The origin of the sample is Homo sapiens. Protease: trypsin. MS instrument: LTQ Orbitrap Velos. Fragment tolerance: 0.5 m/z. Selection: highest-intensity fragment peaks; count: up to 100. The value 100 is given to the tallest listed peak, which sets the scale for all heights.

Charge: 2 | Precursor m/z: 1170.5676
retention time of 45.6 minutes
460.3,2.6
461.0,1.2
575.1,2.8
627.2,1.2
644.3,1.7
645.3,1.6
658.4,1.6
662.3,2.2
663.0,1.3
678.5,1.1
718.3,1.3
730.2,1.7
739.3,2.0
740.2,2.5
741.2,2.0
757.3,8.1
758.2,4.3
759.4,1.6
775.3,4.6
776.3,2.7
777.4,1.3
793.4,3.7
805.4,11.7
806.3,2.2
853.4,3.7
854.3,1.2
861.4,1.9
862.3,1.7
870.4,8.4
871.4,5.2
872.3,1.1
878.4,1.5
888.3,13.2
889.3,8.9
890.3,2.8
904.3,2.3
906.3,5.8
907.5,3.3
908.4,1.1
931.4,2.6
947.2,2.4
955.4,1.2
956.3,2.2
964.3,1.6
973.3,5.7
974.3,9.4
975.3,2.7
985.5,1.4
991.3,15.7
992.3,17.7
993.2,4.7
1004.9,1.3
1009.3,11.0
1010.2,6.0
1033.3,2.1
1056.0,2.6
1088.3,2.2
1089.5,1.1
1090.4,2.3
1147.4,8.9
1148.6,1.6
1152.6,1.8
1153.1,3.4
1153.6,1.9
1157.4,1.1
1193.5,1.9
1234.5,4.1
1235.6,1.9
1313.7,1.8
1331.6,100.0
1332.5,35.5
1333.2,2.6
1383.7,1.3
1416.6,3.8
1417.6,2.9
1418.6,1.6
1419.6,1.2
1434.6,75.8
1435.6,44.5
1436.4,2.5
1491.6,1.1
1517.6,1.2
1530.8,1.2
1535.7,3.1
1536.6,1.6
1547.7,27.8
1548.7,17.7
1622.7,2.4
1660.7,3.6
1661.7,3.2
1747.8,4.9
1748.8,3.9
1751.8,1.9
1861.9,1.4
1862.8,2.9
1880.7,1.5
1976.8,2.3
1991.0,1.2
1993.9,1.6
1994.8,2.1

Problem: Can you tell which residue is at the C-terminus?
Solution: Lysine, symbol K.

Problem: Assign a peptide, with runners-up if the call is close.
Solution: ETTFNSLLCPSGGEVSEELSLK - 99%

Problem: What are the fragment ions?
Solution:
ion	m/z
y13	1331.6
y14	1434.6
y14 isotope	1435.6
y13 isotope	1332.5
y15	1547.7
y15 isotope	1548.7
b9-NH3	992.3
b9-H2O	991.3
b8-H2O	888.3
y7	805.4
b9	1009.3
y11	1147.4
b9 isotope	1010.2
b8	906.3
y17	1747.8
b9-NH3 isotope	993.2
b7-H2O	775.3
y12	1234.5
y17 isotope	1748.8
y14-H2O	1416.6
b7	793.4
y16	1660.7
b8 isotope	907.5
y16 isotope	1661.7
b15	1535.7
b18-H2O	1862.8
b5-H2O	575.1
y18^2	931.4
y4	460.3
b16	1622.7
y10	1090.4
y8	904.3
b19-NH3	1976.8
b10-H2O	1088.3
y7 isotope	806.3
b6-H2O	662.3
y9	1033.3
b11	1193.5
y12 isotope	1235.6
y11 isotope	1148.6
b15 isotope	1536.6
b18	1880.7
y6	718.3

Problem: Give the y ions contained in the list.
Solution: y4, y6, y7, y8, y9, y10, y11, y12, y13, y14, y15, y16, y17 and y18.

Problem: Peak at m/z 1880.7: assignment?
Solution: The peak at m/z 1880.7 is assigned to b18, which represents the first 18 residues (ETTFNSLLCPSGGEVSEE), charge 1+.

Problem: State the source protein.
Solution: Alpha-2-macroglobulin (A2M, P01023), residues 913 to 934.

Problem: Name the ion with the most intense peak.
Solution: The ion observed at m/z 1331.6 is y13. It represents the last 13 residues (PSGGEVSEELSLK), charge 1+.